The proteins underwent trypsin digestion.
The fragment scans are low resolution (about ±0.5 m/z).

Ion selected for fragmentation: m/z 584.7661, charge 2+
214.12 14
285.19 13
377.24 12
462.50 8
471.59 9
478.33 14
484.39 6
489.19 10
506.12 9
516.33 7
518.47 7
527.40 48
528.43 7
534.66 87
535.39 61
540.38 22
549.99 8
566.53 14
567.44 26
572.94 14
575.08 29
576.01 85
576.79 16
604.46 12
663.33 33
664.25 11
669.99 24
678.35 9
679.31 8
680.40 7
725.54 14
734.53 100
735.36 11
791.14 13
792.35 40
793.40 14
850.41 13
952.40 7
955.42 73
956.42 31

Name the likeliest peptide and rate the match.
VNYEESNWK
Confidence: high, 99%
Alternative assignments: -

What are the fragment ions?
mz,ion
663.33,y5
792.35,y6
955.42,y7
535.39,y8 2+
214.12,b2
377.24,b3
506.12,b4
516.33,y4-H2O
489.19,b4-NH3
576.01,prec-H2O 2+
664.25,y5 13C
793.40,y6 13C
956.42,y7 13C

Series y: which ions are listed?
y5, y6, y7 and y8.

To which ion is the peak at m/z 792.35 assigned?
m/z 792.35 = y6; the last 6 residues (EESNWK), charge 1+.